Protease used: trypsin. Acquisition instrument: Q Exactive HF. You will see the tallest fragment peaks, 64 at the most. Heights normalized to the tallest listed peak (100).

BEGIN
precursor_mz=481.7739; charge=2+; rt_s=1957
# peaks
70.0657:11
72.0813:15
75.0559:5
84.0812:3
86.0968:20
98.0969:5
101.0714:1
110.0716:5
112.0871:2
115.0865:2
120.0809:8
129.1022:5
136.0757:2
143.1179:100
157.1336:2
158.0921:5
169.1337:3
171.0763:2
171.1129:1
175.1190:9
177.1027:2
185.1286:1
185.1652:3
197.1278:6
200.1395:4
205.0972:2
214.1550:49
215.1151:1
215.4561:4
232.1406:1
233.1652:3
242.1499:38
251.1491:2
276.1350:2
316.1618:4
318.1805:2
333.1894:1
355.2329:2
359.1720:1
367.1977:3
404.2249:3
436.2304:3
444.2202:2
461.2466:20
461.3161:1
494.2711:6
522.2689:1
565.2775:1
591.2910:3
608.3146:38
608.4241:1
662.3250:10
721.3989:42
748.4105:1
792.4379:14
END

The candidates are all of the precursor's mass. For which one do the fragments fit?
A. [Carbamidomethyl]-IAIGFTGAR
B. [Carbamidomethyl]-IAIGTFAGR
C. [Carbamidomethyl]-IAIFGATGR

Answer: C

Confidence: highly likely, 85%
Ion assignments:
143.1179  a_1
214.1550  a_2
721.3989  y_7
608.3146  y_6
242.1499  b_2
86.0968  L/I immonium
461.2466  y_5
792.4379  y_8
175.1190  y_1
120.0809  F immonium
158.0921  y_1-NH3
316.1618  y_3-NH3
404.2249  y_4
591.2910  y_6-NH3
355.2329  b_3
444.2202  y_5-NH3
318.1805  internal IFG
112.0871  R-NH3 immonium
276.1350  internal FGA
157.1336  internal AI-CO
205.0972  internal FG
177.1027  internal FG-CO
185.1286  internal AI
171.1129  b_1
333.1894  y_3
232.1406  y_2
215.1151  y_2-NH3